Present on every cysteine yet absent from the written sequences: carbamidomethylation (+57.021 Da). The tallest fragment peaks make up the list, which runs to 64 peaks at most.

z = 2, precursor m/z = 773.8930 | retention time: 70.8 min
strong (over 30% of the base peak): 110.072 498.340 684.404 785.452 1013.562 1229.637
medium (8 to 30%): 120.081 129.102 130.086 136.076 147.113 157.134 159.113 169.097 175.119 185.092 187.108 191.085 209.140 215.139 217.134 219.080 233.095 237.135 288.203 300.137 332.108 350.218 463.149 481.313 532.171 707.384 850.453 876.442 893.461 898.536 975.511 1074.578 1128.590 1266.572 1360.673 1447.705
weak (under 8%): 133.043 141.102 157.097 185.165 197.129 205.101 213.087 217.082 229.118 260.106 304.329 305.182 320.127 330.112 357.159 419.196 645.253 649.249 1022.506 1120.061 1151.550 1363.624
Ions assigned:
- 175.119: y1
- 288.203: y2
- 498.340: y4
- 684.404: y6
- 785.452: y7
- 898.536: y8
- 1013.562: y9
- 1128.590: y10
- 1229.637: y11
- 1360.673: y12
- 1447.705: y13
- 187.108: b2
- 419.196: b4
- 649.249: b6
- 481.313: y4-NH3
- 169.097: b2-H2O
- 300.137: b3-H2O
- 159.113: a2
- 191.085: int. SM-CO
- 197.129: int. IT-H2O
- 205.101: int. MT-CO
- 215.139: int. IT
- 217.082: int. TD
- 219.080: int. SM
- 229.118: int. DI
- 233.095: int. MT
- 320.127: int. SMT
- 332.108: int. TDD
- 463.149: int. MTDD
Matches:
1. VSMTDDITGEPLIR 0.99
Molecular formula: C65H111N17O24S | Error: +0.4 ppm | Share of listed intensity explained: 60% | Bonds covered: 11 of 13 | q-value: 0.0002 | Observed mass: 1545.771 Da | Residues whose order the peaks leave open: G9-E10, P11-L12

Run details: Proteolysis: trypsin. The instrument used was Q Exactive.